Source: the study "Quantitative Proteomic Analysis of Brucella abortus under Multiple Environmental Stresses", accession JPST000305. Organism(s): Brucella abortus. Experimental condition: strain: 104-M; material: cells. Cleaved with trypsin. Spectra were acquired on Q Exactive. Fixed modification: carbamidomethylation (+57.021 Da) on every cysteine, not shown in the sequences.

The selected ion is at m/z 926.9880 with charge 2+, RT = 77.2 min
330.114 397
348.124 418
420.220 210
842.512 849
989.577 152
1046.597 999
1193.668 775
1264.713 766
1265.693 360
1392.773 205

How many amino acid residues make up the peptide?
It has 17 residues.

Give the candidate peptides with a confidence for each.
MSELQAFGFPLLVGTSR (confident, 99%)

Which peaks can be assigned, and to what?
y10	1046.597
y8	842.512
y11	1193.668
y12	1264.713
b3	348.124
b3-H2O	330.114
y4	420.220
y13	1392.773
y9	989.577